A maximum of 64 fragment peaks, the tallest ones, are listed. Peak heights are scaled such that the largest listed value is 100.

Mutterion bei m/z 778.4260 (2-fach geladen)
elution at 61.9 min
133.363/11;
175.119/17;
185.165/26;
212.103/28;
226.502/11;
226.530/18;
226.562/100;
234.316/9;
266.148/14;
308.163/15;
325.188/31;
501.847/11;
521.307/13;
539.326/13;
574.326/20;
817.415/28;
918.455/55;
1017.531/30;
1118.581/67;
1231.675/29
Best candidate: NPLLTVTGADASQLR, probability 0.99
Molecular formula: C66H114N20O23; Calculated mass: 1554.8366 Da; Backbone bonds with an ion: 8 of 14; Neutral mass: 1554.837 Da; Order not shown by the fragments: N1-P2, G8-D10, A11-L14
Matched peaks: 1118.581 [y11+], 918.455 [y9+], 325.188 [b3+], 1017.531 [y10+], 1231.675 [y12+], 817.415 [y8+], 212.103 [b2+], 574.326 [y5+], 175.119 [y1+], 308.163 [b3-NH3+], 521.307 [b5-H2O+], 539.326 [b5+]

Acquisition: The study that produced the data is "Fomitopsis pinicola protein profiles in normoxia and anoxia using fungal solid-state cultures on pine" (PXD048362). The analysed material came from Fomitopsis pinicola. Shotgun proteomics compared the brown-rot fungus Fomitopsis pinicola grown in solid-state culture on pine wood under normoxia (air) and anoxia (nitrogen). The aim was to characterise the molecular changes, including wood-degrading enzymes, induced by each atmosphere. Proteins were cut into peptides with trypsin. The experiment used Orbitrap Exploris 480 as its mass spectrometer.